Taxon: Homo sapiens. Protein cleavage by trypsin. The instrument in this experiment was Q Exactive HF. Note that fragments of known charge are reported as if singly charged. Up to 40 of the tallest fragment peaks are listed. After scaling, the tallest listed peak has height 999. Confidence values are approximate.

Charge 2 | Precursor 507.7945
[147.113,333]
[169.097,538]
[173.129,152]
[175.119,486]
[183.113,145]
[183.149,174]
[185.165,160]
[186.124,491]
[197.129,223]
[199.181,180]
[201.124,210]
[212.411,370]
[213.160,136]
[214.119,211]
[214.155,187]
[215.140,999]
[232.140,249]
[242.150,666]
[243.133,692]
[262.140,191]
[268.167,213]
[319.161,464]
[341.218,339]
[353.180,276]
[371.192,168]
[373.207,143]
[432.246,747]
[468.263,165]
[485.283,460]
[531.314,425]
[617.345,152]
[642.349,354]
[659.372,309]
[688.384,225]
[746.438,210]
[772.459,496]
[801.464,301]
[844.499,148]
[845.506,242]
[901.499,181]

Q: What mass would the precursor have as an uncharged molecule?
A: Taking the proton mass 1.00728 off the m/z and then multiplying by 2 gives 1013.574 Da.

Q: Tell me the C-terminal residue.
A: Lysine, written K.

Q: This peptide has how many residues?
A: It contains 9 residues.

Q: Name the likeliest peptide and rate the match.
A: IEIQVLGDK (0.99)

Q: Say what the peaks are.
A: y1 147.113, int VL-CO 185.165, int VL 213.160, int IQ-CO 214.155, a2 215.140, int IQ 242.150, b2 243.133, y2 262.140, y3 319.161, int IQV 341.218, int EIQ-H2O 353.180, int EIQ 371.192, y4 432.246, y5 531.314, y6-NH3 642.349, y6 659.372, y7 772.459, y8 901.499